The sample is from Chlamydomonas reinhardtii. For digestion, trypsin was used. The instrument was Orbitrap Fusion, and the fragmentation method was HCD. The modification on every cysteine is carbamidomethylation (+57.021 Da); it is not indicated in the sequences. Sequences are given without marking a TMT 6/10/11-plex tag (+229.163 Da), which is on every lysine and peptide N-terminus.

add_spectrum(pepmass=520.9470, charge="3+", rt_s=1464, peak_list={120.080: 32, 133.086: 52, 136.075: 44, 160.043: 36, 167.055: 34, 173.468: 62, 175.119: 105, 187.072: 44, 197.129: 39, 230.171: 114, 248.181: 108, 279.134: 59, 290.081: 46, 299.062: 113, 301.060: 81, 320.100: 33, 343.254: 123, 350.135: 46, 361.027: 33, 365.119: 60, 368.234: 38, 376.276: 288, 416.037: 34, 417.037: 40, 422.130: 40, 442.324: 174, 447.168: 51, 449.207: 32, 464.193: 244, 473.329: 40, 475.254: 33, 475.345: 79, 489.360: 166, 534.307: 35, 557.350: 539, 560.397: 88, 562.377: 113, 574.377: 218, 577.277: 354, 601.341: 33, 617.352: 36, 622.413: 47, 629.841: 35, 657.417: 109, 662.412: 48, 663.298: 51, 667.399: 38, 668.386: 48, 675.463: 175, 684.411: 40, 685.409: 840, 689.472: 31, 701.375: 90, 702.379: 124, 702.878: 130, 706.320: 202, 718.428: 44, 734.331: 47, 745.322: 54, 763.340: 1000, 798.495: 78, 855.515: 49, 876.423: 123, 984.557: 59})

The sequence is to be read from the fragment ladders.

The precursor, m/z 520.9470 with charge state 3+, has neutral mass 1559.819 Da.

y series, read from the C-terminus, starting from water plus a proton (19.018):
y1 175.119: +156.101 = R
y3 464.193: +289.074 = possibly C(+57.02) + E (order not shown)
y4 577.277: +113.084 = L/I
y5 706.320: +129.043 = E
y6 763.340: +57.020 = G
y7 876.423: +113.083 = L/I
The whole peptide (MH+) lies 684.40 above the last y ion, matching a gap that this step does not resolve

From a start of one proton (1.007), the b ions read from the N-terminal end:
b1 343.254: +342.247 = L/I with the terminal +229.16
b2 442.324: +99.070 = V
b3 557.350: +115.026 = D
b4 685.409: +128.059 = Q
b5 798.495: +113.086 = L/I
b6 855.515: +57.020 = G
b7 984.557: +129.042 = E

That gives LVDQLGEL(289.074 Da)R; these steps do not settle the rest. Any L could be I.

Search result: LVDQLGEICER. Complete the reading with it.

289.074 = C(cam)E (calculated 289.073)
Total: 1559.818 Da calculated, 1559.819 Da from the precursor.

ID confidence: 99%
Peak annotations: 175.12 -> y1 | 464.19 -> y3 | 577.28 -> y4 | 706.32 -> y5 | 763.34 -> y6 | 876.42 -> y7 | 343.25 -> b1 | 442.32 -> b2 | 557.35 -> b3 | 685.41 -> b4 | 798.50 -> b5 | 855.52 -> b6 | 984.56 -> b7 | 447.17 -> y3-NH3 | 667.40 -> b4-H2O | 668.39 -> b4-NH3 | 657.42 -> a4 | 187.07 -> GE internal | 290.08 -> CE internal | 230.17 -> cleaved tag